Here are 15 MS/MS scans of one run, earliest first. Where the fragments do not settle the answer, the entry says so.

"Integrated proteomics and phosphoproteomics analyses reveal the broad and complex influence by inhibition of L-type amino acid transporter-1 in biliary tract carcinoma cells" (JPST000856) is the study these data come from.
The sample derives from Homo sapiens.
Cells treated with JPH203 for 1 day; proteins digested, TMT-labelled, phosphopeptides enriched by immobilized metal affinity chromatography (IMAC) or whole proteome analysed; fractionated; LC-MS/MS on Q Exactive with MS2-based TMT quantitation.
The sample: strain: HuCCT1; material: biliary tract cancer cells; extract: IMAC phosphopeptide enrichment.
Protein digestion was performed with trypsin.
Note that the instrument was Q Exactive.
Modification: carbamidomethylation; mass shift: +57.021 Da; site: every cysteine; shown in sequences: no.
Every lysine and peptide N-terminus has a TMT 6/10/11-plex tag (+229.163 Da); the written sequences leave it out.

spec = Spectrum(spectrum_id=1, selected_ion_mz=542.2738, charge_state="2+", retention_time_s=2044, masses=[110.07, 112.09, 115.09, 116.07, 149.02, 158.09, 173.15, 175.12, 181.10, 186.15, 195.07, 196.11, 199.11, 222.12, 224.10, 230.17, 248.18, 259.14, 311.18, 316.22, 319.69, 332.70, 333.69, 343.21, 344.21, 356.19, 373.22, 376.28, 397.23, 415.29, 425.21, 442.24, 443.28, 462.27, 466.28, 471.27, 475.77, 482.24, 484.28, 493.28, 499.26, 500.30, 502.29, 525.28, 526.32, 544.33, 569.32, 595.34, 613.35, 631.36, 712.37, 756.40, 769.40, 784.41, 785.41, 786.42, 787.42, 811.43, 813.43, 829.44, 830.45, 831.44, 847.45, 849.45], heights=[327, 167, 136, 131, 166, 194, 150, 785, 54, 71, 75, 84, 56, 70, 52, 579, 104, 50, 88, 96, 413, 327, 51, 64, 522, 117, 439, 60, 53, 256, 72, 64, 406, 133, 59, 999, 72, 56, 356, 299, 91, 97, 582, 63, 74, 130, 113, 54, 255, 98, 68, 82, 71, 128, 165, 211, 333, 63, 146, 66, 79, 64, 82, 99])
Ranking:
1. NVTS[Phospho]PTR - almost certain
PTMs: phosphorylation on S4
Share of listed intensity explained: 39%
Protein's organism: Homo sapiens
Ion assignments: 175.12 y1; 373.22 y3; 344.21 b1; 443.28 b2; 544.33 b3; 158.09 y1-NH3; 259.14 y2-NH3; 356.19 y3-NH3; 442.24 y4-H3PO4; 526.32 b3-H2O; 613.35 b4-H3PO4; 316.22 a1; 415.29 a2; 493.28 p-H3PO4^2+; 112.09 immonium R-NH3; 230.17 intact tag

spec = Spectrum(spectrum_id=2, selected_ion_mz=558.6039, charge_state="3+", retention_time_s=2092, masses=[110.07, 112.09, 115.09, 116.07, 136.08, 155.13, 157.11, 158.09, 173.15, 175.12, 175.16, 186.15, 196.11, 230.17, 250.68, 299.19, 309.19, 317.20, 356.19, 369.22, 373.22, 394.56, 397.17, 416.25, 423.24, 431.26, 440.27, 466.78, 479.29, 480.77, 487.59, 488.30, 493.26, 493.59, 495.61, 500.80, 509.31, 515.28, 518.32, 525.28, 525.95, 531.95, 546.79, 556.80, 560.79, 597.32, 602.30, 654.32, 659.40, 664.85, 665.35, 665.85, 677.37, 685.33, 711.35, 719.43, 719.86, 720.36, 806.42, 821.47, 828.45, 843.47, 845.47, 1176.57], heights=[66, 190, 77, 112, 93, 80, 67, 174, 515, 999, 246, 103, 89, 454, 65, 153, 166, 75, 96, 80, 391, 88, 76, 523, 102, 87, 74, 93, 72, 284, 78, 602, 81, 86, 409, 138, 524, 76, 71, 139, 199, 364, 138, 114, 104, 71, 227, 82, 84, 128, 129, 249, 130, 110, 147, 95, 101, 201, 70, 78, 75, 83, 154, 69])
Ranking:
1. EKDECT[Phospho]PTR - highly likely
PTMs: phosphorylation on T6
Share of listed intensity explained: 33%
Protein's organism: Homo sapiens
Ion assignments: 175.12 y1; 373.22 y3; 416.25 b3^2+; 480.77 b4^2+; 560.79 b5^2+; 157.11 y1-H2O; 158.09 y1-NH3; 356.19 y3-NH3; 602.30 b6-H3PO4^2+; 525.95 p-H3PO4^3+; 112.09 immonium R-NH3; 230.17 intact tag

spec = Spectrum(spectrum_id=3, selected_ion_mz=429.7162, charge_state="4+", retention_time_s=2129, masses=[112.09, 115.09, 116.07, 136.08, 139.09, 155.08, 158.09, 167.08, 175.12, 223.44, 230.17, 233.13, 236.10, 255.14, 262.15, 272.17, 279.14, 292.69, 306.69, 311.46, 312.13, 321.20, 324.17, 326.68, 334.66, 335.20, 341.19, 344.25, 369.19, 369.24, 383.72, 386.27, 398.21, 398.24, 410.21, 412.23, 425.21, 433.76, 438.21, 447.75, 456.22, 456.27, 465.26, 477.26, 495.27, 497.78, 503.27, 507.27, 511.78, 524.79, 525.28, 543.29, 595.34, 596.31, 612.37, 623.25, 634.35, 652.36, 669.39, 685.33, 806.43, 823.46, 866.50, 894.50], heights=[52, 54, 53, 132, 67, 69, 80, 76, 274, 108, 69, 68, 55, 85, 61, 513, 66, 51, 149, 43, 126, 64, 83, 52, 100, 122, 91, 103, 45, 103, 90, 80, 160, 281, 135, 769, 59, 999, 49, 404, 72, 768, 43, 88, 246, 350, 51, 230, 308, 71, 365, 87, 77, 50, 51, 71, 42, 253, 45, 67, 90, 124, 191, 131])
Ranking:
1. RPEGPGAQAPSS[Phospho]PR - highly likely
PTMs: phosphorylation on S12
Share of listed intensity explained: 49%
Protein's organism: Homo sapiens
Ion assignments: 175.12 y1; 272.17 y2; 623.25 y5; 312.13 y5^2+; 386.27 b1; 612.37 b3; 306.69 b3^2+; 669.39 b4; 335.20 b4^2+; 383.72 b5^2+; 823.46 b6; 412.23 b6^2+; 894.50 b7; 447.75 b7^2+; 511.78 b8^2+; 158.09 y1-NH3; 255.14 y2-NH3; 341.19 y3-H3PO4; 525.28 y5-H3PO4; 596.31 y6-H3PO4; 595.34 b3-NH3; 652.36 b4-NH3; 326.68 b4-NH3^2+; 806.43 b6-NH3; 503.27 b8-NH3^2+; 866.50 a7; 425.21 p-H2O^4+; 155.08 internal GP; 112.09 immonium R-NH3; 230.17 intact tag

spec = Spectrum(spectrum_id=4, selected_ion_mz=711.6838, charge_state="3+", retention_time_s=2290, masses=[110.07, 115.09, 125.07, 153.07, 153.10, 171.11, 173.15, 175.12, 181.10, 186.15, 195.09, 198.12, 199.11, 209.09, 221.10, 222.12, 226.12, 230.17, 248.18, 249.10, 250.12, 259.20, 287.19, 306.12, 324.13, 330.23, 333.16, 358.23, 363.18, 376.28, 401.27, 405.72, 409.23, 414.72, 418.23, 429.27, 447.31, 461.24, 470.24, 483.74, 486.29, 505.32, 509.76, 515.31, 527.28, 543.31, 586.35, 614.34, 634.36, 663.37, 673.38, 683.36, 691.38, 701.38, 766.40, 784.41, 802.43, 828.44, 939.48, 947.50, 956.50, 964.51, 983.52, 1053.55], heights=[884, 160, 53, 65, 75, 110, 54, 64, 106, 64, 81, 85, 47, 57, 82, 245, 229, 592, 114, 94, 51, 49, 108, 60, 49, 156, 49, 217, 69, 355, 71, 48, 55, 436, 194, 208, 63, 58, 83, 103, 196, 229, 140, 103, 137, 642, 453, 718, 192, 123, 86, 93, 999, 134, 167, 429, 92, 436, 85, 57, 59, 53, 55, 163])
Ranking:
1. GAAGGASTPT[Phospho]PQHGEEK - more likely than not
2. GAAGGAST[Phospho]PTPQHGEEK - less likely
Protein's organism: Homo sapiens
Ion assignments for the leading candidate: 376.28 y1; 505.32 y2; 634.36 y3; 691.38 y4; 828.44 y5; 414.72 y5^2+; 956.50 y6; 1053.55 y7; 527.28 y7^2+; 287.19 b1; 358.23 b2; 429.27 b3; 486.29 b4; 543.31 b5; 614.34 b6; 701.38 b7; 802.43 b8; 405.72 y5-H2O^2+; 939.48 y6-NH3; 470.24 y6-NH3^2+; 683.36 b7-H2O; 784.41 b8-H2O; 259.20 a1; 330.23 a2; 401.27 a3; 515.31 a5; 586.35 a6; 673.38 a7; 171.11 internal TP-CO; 181.10 internal TP-H2O; 195.09 internal HG; 198.12 internal PQ-CO; 199.11 internal TP; 226.12 internal PQ; 306.12 internal HGE-H2O; 324.13 internal HGE; 363.18 internal PQH; 110.07 immonium H; 230.17 intact tag

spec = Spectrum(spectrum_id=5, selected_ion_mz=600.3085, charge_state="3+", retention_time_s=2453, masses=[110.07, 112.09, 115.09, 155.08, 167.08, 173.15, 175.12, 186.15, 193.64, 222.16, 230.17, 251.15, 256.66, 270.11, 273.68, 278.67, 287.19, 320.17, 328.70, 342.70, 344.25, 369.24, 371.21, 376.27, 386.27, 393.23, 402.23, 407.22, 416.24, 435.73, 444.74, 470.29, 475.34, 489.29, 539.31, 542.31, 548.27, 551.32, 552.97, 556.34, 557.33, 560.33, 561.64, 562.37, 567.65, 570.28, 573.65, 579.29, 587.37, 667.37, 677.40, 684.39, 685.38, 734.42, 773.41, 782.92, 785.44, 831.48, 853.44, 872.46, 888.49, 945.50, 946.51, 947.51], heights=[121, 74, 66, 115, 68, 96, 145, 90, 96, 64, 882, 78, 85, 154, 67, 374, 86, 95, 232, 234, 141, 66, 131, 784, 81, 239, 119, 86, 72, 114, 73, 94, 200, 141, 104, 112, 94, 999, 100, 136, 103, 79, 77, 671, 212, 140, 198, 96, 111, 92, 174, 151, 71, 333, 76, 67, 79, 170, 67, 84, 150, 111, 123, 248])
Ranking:
1. RTS[Phospho]QEGPGDSVK - highly likely
PTMs: phosphorylation on S3
Share of listed intensity explained: 48%
Protein's organism: Homo sapiens
Ion assignments: 376.27 y1; 475.34 y2; 562.37 y3; 677.40 y4; 734.42 y5; 831.48 y6; 416.24 y6^2+; 888.49 y7; 386.27 b1; 193.64 b1^2+; 470.29 b2-NH3; 556.34 b3-H3PO4; 278.67 b3-H3PO4^2+; 342.70 b4-H3PO4^2+; 407.22 b5-H3PO4^2+; 435.73 b6-H3PO4^2+; 570.28 b9-H3PO4^2+; 567.65 p-H3PO4^3+; 270.11 internal PGD; 112.09 immonium R-NH3; 230.17 intact tag

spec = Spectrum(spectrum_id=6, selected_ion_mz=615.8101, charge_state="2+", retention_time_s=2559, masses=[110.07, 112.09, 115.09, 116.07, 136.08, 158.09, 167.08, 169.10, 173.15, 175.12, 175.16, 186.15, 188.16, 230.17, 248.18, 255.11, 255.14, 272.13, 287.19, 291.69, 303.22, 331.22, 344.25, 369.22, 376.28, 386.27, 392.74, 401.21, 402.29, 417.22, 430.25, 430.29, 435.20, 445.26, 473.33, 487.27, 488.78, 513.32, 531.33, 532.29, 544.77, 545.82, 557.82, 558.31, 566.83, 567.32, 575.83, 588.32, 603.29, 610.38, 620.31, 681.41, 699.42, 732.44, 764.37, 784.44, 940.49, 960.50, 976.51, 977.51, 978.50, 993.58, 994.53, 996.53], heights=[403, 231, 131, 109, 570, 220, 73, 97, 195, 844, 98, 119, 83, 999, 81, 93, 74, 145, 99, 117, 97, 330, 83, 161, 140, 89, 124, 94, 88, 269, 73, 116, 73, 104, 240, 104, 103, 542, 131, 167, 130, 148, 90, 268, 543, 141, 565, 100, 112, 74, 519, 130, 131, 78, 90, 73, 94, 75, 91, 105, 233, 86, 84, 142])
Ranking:
1. TVT[Phospho]PAYNR - almost certain
PTMs: phosphorylation on T3
Share of listed intensity explained: 47%
Protein's organism: Homo sapiens
Ion assignments: 175.12 y1; 620.31 y5; 331.22 b1; 430.29 b2; 158.09 y1-NH3; 272.13 y2-NH3; 435.20 y3-NH3; 603.29 y5-NH3; 513.32 b3-H3PO4; 610.38 b4-H3PO4; 681.41 b5-H3PO4; 303.22 a1; 402.29 a2; 566.83 p-H3PO4^2+; 112.09 immonium R-NH3; 136.08 immonium Y; 230.17 intact tag

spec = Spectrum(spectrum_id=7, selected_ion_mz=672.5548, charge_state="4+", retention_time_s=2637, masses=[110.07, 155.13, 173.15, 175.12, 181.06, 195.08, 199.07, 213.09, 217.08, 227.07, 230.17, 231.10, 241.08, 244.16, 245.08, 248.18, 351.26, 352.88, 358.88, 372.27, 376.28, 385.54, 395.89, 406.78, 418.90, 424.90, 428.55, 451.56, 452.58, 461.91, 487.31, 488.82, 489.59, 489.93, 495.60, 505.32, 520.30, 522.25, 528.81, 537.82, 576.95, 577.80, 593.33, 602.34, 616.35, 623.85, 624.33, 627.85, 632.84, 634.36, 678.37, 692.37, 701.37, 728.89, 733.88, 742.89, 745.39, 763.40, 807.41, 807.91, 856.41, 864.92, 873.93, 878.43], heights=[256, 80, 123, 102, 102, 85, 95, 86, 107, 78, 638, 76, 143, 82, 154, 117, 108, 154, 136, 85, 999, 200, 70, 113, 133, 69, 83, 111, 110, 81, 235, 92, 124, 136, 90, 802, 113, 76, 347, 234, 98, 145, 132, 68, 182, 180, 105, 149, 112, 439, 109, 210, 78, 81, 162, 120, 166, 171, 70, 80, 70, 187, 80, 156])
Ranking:
1. KRS[Phospho]EDESET[Phospho]EDEEEK - more likely than not
2. KRS[Phospho]EDES[Phospho]ETEDEEEK - less likely
Protein's organism: Homo sapiens
Ion assignments for the leading candidate: 376.28 y1; 505.32 y2; 634.36 y3; 763.40 y4; 878.43 y5; 372.27 b2^2+; 577.80 b5^2+; 385.54 b5^3+; 428.55 b6^3+; 487.31 y2-H2O; 244.16 y2-H2O^2+; 616.35 y3-H2O; 745.39 y4-H2O; 406.78 b3-H3PO4^2+; 528.81 b5-H3PO4^2+; 593.33 b6-H3PO4^2+; 701.37 b8-H3PO4^2+; 199.07 internal ES-H2O; 217.08 internal ES; 227.07 internal ED-H2O; 245.08 internal ED; 230.17 intact tag

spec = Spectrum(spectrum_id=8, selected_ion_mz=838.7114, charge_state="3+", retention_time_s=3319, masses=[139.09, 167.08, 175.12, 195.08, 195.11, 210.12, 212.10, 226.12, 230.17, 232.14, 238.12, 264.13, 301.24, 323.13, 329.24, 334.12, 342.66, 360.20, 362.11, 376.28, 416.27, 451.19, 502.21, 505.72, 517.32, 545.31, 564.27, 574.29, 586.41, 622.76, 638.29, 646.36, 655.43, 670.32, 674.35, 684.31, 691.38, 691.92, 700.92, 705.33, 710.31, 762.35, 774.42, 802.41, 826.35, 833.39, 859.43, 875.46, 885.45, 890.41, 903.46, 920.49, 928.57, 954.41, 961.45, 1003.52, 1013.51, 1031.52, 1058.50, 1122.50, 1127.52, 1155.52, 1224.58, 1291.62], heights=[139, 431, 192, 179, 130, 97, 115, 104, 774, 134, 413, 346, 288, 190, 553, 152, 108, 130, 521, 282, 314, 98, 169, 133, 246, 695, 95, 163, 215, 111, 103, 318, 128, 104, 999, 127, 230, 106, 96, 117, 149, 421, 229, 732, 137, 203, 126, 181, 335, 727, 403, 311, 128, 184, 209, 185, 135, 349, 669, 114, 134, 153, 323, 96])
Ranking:
1. VSEEQTQPPS[Phospho]PAGAGMSTAM[Oxidation]GR - highly likely
2. VSEEQTQPPS[Phospho]PAGAGM[Oxidation]STAMGR - less likely
PTMs: phosphorylation on S10 and oxidation on M20
Share of listed intensity explained: 65%
Protein's organism: Homo sapiens
Ion assignments for the leading candidate: 175.12 y1; 232.14 y2; 638.29 y6; 826.35 y8; 954.41 y10; 1122.50 y12; 329.24 b1; 416.27 b2; 545.31 b3; 674.35 b4; 802.41 b5; 903.46 b6; 1031.52 b7; 574.29 y6-CH4SO; 705.33 y7-CH4SO; 762.35 y8-CH4SO; 833.39 y9-CH4SO; 890.41 y10-CH4SO; 961.45 y11-CH4SO; 1058.50 y12-CH4SO; 885.45 b6-H2O; 1013.51 b7-H2O; 301.24 a1; 517.32 a3; 646.36 a4; 774.42 a5; 875.46 a6; 1003.52 a7; 226.12 internal PAG; 362.11 internal PPS[Phospho]; 230.17 intact tag

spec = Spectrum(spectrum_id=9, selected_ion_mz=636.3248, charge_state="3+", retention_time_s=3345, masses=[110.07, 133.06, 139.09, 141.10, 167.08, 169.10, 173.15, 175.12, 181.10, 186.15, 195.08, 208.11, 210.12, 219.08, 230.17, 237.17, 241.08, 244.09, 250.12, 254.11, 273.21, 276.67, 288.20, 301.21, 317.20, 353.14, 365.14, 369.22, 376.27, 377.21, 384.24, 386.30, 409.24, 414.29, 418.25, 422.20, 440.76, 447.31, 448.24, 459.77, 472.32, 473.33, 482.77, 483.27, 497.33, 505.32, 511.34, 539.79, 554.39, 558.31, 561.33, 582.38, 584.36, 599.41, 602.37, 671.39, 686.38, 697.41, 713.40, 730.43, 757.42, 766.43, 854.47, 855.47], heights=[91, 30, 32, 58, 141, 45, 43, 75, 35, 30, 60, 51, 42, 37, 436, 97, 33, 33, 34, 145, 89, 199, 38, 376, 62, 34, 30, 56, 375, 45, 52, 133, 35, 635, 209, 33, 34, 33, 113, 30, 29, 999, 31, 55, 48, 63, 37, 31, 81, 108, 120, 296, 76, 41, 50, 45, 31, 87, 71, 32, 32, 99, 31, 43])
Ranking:
1. AIPADS[Phospho]PTDQEPK - highly likely
PTMs: phosphorylation on S6
Share of listed intensity explained: 61%
Protein's organism: Homo sapiens
Ion assignments: 376.27 y1; 473.33 y2; 237.17 y2^2+; 602.37 y3; 730.43 y4; 301.21 b1; 414.29 b2; 511.34 b3; 582.38 b4; 697.41 b5; 584.36 y3-H2O; 713.40 y4-NH3; 766.43 b6-H3PO4; 273.21 a1; 386.30 a2; 554.39 a4; 141.10 internal PA-CO; 169.10 internal PA; 244.09 internal DQ; 230.17 intact tag

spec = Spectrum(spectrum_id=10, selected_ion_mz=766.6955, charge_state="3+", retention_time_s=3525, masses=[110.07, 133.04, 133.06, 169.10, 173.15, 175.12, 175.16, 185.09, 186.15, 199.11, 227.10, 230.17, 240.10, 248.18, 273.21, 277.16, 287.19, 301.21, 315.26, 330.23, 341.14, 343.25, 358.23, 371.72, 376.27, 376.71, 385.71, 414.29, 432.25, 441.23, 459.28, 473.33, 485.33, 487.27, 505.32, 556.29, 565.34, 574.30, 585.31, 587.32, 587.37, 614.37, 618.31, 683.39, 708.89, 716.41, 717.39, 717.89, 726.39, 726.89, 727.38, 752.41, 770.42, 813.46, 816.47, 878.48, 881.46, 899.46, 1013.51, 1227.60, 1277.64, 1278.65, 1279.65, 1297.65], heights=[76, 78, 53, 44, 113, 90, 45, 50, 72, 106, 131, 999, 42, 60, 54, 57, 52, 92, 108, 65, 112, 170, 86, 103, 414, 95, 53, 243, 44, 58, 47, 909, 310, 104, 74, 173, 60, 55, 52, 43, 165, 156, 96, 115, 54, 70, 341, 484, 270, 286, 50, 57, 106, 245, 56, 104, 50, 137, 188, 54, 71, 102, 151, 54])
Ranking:
1. IAAES[Phospho]SENVDCPENPK - more likely than not
2. IAAESS[Phospho]ENVDCPENPK - less likely
Protein's organism: Homo sapiens
Ion assignments for the leading candidate: 376.27 y1; 473.33 y2; 587.37 y3; 716.41 y4; 813.46 y5; 343.25 b1; 414.29 b2; 485.33 b3; 614.37 b4; 683.39 b5-H3PO4; 770.42 b6-H3PO4; 899.46 b7-H3PO4; 1013.51 b8-H3PO4; 1227.60 b10-H3PO4; 315.26 a1; 341.14 internal PEN; 133.04 immonium C(cam); 230.17 intact tag

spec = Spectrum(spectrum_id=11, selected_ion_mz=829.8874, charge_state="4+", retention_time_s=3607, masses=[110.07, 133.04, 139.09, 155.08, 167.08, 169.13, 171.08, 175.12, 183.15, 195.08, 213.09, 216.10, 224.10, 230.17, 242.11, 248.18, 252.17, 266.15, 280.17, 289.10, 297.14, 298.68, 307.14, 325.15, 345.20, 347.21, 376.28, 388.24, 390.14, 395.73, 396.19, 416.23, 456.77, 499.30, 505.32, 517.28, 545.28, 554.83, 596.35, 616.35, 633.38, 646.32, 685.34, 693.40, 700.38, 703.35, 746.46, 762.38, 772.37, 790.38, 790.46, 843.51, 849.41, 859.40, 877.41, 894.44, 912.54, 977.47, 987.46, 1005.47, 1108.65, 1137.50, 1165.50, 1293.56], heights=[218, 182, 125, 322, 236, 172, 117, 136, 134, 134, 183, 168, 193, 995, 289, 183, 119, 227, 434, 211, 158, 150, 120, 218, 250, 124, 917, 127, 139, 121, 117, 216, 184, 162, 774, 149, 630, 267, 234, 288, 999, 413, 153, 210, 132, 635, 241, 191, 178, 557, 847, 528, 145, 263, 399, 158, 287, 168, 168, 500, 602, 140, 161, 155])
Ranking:
1. DAETGSSQCQTPGSTASSEPVS[Phospho]PLQEK - almost certain
PTMs: phosphorylation on S22
Share of listed intensity explained: 72%
Protein's organism: Homo sapiens
Ion assignments: 376.28 y1; 505.32 y2; 633.38 y3; 746.46 y4; 843.51 y5; 345.20 b1; 416.23 b2; 545.28 b3; 646.32 b4; 703.35 b5; 790.38 b6; 877.41 b7; 1005.47 b8; 1165.50 b9; 1293.56 b10; 616.35 y3-NH3; 912.54 y6-H3PO4; 456.77 y6-H3PO4^2+; 1108.65 y8-H3PO4; 554.83 y8-H3PO4^2+; 685.34 b5-H2O; 772.37 b6-H2O; 859.40 b7-H2O; 987.46 b8-H2O; 388.24 a2; 517.28 a3; 762.38 a6; 849.41 a7; 977.47 a8; 1137.50 a9; 155.08 internal PG; 216.10 internal SQ; 224.10 internal PGS-H2O; 242.11 internal PGS; 289.10 internal QC; 390.14 internal CQT; 133.04 immonium C(cam); 230.17 intact tag

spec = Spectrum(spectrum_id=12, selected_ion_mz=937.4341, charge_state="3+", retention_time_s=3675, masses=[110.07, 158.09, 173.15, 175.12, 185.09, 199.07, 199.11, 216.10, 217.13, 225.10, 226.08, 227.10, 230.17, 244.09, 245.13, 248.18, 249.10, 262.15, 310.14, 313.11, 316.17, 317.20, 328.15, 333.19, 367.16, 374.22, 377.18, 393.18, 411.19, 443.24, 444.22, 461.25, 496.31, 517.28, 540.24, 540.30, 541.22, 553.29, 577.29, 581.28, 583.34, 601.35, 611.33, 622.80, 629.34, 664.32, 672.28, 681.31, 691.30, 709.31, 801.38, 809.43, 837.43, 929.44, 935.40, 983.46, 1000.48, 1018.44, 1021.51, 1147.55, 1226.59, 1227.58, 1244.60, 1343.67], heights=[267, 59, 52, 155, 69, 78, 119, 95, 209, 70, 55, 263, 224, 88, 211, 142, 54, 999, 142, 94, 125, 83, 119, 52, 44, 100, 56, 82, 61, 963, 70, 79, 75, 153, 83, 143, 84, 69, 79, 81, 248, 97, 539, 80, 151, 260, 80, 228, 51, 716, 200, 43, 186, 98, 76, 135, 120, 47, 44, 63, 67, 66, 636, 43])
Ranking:
1. SGS[Phospho]PAPETTNESVPFAQHSSLDSR - almost certain
PTMs: phosphorylation on S3
Share of listed intensity explained: 83%
Protein's organism: Homo sapiens
Ion assignments: 175.12 y1; 262.15 y2; 377.18 y3; 577.29 y5; 664.32 y6; 801.38 y7; 929.44 y8; 1000.48 y9; 1147.55 y10; 1244.60 y11; 622.80 y11^2+; 1343.67 y12; 317.20 b1; 374.22 b2; 541.22 b3; 709.31 b5; 935.40 b7; 158.09 y1-NH3; 983.46 y9-NH3; 1226.59 y11-H2O; 1227.58 y11-NH3; 443.24 b3-H3PO4; 540.30 b4-H3PO4; 611.33 b5-H3PO4; 691.30 b5-H2O; 837.43 b7-H3PO4; 1018.44 b8-H2O; 681.31 a5; 199.11 internal PE-CO; 216.10 internal TN; 217.13 internal PF-CO; 225.10 internal HS; 226.08 internal NE-H2O; 227.10 internal PE; 244.09 internal NE; 245.13 internal PF; 310.14 internal PET-H2O; 316.17 internal PFA; 328.15 internal PET; 444.22 internal PFAQ; 581.28 internal PFAQH; 672.28 internal PETTNE; 110.07 immonium H; 230.17 intact tag

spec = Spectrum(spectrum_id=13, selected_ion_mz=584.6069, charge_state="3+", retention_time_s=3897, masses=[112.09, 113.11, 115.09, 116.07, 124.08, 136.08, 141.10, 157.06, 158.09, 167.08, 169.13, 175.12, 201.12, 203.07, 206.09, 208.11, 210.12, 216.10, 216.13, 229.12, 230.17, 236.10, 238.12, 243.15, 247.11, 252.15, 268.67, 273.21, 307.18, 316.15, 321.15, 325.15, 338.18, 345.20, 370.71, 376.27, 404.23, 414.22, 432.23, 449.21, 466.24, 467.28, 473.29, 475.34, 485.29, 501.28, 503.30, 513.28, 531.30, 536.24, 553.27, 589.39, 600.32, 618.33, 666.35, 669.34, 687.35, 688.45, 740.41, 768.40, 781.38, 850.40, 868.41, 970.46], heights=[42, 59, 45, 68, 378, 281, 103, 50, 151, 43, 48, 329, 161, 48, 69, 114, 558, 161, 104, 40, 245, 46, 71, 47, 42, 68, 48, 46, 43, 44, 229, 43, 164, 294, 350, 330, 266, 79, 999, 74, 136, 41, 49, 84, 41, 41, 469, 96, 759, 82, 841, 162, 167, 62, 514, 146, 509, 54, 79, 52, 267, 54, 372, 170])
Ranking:
1. DSVSS[Phospho]VSDISQYR - highly likely
2. DSVS[Phospho]SVSDISQYR - less likely
PTMs: phosphorylation on S5
Share of listed intensity explained: 68%
Protein's organism: Homo sapiens
Ion assignments for the leading candidate: 175.12 y1; 338.18 y2; 466.24 y3; 553.27 y4; 666.35 y5; 781.38 y6; 868.41 y7; 345.20 b1; 432.23 b2; 531.30 b3; 618.33 b4; 158.09 y1-NH3; 321.15 y2-NH3; 449.21 y3-NH3; 536.24 y4-NH3; 850.40 y7-H2O; 414.22 b2-H2O; 513.28 b3-H2O; 600.32 b4-H2O; 687.35 b5-H3PO4; 404.23 a2; 503.30 a3; 201.12 internal IS; 203.07 internal SD; 216.10 internal SQ; 229.12 internal DI; 316.15 internal SDI; 112.09 immonium R-NH3; 136.08 immonium Y; 230.17 intact tag

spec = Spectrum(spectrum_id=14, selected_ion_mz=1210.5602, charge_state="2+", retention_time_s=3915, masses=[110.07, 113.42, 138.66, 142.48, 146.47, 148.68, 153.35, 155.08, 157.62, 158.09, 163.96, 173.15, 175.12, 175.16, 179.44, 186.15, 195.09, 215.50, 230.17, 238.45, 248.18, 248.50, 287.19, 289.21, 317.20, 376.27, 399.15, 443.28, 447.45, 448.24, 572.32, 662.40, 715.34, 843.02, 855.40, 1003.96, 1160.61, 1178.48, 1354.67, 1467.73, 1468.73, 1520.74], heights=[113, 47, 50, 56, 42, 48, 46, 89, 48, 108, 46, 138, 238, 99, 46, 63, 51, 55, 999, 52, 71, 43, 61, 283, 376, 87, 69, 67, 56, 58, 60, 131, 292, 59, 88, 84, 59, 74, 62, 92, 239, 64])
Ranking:
1. SPGEDAS[Phospho]PGAGHEQEAFLGVR - highly likely
PTMs: phosphorylation on S7
Share of listed intensity explained: 60%
Protein's organism: Homo sapiens
Ion assignments: 175.12 y1; 662.40 y6; 1467.73 y14; 317.20 b1; 715.34 b5; 1178.48 b10; 158.09 y1-NH3; 855.40 b7-H3PO4; 289.21 a1; 443.28 a3; 399.15 internal PGED; 110.07 immonium H; 230.17 intact tag

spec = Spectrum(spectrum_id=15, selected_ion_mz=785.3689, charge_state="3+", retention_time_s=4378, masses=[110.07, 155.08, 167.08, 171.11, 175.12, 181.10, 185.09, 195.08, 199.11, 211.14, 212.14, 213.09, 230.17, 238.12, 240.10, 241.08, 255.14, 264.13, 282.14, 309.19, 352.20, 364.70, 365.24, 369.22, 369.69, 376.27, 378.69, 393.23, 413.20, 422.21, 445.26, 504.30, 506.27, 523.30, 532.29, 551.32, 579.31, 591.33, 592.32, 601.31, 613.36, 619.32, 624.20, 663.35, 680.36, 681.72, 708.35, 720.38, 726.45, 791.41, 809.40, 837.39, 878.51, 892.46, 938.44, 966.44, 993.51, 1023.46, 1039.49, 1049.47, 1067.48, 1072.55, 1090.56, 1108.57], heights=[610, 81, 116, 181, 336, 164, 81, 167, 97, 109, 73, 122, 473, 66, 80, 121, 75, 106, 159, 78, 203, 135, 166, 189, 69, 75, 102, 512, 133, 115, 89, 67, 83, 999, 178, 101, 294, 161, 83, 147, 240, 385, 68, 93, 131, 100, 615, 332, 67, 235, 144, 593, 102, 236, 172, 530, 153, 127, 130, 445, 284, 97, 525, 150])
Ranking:
1. YWEEETVPTTAGAS[Phospho]PGPPR - almost certain
PTMs: phosphorylation on S14
Share of listed intensity explained: 66%
Protein's organism: Homo sapiens
Ion assignments: 175.12 y1; 369.22 y3; 523.30 y5; 393.23 b1; 579.31 b2; 708.35 b3; 837.39 b4; 966.44 b5; 1067.48 b6; 255.14 y2-NH3; 352.20 y3-NH3; 506.27 y5-NH3; 592.32 y6-H3PO4; 663.35 y7-H3PO4; 720.38 y8-H3PO4; 791.41 y9-H3PO4; 892.46 y10-H3PO4; 993.51 y11-H3PO4; 1090.56 y12-H3PO4; 1049.47 b6-H2O; 365.24 a1; 551.32 a2; 680.36 a3; 809.40 a4; 938.44 a5; 1039.49 a6; 155.08 internal PG; 171.11 internal PT-CO; 181.10 internal PT-H2O; 199.11 internal PT; 230.17 intact tag